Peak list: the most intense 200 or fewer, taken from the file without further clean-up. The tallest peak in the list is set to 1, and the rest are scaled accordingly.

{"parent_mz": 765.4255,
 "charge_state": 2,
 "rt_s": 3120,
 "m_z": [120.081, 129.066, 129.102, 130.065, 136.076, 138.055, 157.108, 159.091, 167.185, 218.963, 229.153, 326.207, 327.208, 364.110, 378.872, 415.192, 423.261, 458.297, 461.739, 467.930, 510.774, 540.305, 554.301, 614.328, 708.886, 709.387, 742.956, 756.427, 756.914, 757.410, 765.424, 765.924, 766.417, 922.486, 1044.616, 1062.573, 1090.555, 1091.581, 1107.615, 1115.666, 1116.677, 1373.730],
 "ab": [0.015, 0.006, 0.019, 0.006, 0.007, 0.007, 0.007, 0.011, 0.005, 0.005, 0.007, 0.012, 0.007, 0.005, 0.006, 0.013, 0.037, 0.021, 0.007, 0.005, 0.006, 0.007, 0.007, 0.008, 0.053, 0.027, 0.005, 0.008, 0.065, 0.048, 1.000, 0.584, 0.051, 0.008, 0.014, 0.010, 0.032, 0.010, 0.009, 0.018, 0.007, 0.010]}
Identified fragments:
229.153	y2
326.207	y3
423.261	y4
1044.616	y10
1115.666	y11
1373.730	y13
415.192	b3
554.301	b10^2+
614.328	y12-NH3^2+
922.486	b8-NH3
461.739	b8-NH3^2+
1090.555	b10-NH3
756.427	precursor-H2O^2+
756.914	precursor-NH3^2+
765.424	precursor^2+
757.410	precursor-NH3^2+ iso1
765.924	precursor^2+ iso1
1116.677	y11 iso1
Call: REEAPSLRPAPPPI [90%]
Modifications: none | Formula: C68H112N20O20 | Calculated mass: 1528.8362 Da | Error: +0.2 ppm | Matched intensity: 86% | Backbone bonds with an ion: 6 of 13 | Protein: Fibrinogen beta chain (FGB, P02675) | Position in protein: 53-66 | Protein's organism: Homo sapiens | Neutral mass: 1528.836 Da

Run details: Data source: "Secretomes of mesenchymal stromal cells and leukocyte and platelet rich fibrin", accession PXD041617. The sample was taken from Homo sapiens. The study compares the secreted proteome of human bone marrow mesenchymal stromal cells with that of leukocyte- and platelet-rich fibrin, an established growth-factor therapy, in the context of wound healing and regeneration. Conditioned media from three donors per group were analysed by label-free quantitative proteomics, with an additional pooled sample per group. The sample: material: L-PRF conditioned medium; extract: conditioned medium, 3 kDa ultrafiltration. Proteolytic enzyme: trypsin. Instrument: LTQ Orbitrap Elite; fragmentation: HCD.